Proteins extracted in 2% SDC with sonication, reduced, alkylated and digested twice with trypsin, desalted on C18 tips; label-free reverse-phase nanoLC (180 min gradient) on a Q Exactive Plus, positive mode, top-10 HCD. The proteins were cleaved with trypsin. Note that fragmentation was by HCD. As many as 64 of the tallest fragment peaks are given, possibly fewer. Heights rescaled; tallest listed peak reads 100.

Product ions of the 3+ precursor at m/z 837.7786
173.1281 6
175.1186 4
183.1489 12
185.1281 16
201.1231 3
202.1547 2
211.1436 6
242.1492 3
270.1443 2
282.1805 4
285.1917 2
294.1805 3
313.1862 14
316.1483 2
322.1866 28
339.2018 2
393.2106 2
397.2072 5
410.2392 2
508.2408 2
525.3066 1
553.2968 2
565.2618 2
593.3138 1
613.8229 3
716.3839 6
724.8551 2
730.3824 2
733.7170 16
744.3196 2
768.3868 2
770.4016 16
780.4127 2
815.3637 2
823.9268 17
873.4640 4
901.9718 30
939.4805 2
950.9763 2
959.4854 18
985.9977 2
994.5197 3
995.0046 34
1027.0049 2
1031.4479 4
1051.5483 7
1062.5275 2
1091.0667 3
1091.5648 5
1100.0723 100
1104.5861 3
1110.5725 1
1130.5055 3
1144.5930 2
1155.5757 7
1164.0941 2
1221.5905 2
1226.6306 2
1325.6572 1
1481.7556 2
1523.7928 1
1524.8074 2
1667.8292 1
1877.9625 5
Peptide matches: {"ALQPIADGVSQPVILGETERDFR": "firm"}
Precursor mass error: +0.4 ppm | Intensity explained: 79% | Bonds covered: 13 of 22 | Observed mass: 2510.314 Da | Order not fixed by the main ion series: A1-L2, P12-E19, R20-D21
Peak annotations:
y1	175.1186
internal PI-CO	183.1489
b2	185.1281
internal PI	211.1436
internal LQ	242.1492
internal PIA	282.1805
a3	285.1917
b3	313.1862
y2	322.1866
internal LQP	339.2018
b4-NH3	393.2106
internal PIAD	397.2072
b4	410.2392
internal PIADGV	553.2968
y4	593.3138
y12^2	716.3839
y20^3	733.7170
y13^2	780.4127
y14^2	823.9268
y15^2	873.4640
y16^2	901.9718
y17-NH3^2	950.9763
y17^2	959.4854
y18-H2O^2	985.9977
y18^2	995.0046
y19^2	1051.5483
y20-H2O^2	1091.0667
y20-NH3^2	1091.5648
y20^2	1100.0723
y21^2	1164.0941